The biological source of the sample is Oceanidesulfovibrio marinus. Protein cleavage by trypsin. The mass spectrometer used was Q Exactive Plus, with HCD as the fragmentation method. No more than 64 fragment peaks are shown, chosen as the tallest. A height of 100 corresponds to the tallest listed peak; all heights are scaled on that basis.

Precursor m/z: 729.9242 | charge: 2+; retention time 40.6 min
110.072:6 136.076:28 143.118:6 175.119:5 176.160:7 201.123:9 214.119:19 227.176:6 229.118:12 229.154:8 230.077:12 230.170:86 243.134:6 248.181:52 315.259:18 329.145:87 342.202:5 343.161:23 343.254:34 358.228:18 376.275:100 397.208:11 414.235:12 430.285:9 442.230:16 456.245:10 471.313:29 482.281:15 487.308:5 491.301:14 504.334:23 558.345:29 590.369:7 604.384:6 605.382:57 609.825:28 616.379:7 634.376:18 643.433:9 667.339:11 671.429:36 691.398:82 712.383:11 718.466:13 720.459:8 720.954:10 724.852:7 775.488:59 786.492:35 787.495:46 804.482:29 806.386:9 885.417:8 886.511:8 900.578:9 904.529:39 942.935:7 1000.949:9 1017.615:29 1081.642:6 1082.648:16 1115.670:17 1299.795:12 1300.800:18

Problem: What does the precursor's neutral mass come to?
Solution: Subtract 1.00728 from the m/z and multiply the result by 2: 1457.834 Da.

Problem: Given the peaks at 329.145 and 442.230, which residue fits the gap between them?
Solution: The residue mass of leucine or isoleucine (L/I) is 113.084, which matches the gap of 113.085.

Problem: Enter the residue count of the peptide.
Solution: 11 residues in total.

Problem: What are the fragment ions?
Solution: 214.119 (b2) | 230.170 (tag ion) | 329.145 (b3) | 342.202 (DIL internal) | 343.161 (NDI internal) | 376.275 (y1) | 414.235 (a4) | 442.230 (b4) | 456.245 (NDIL internal) | 487.308 (y2-17) | 504.334 (y2) | 605.382 (y3) | 718.466 (y4) | 775.488 (y5) | 886.511 (y6-18) | 904.529 (y6) | 1017.615 (y7)

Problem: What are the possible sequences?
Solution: {"VNDILEGLTQK[TMT6plex]": 0.99}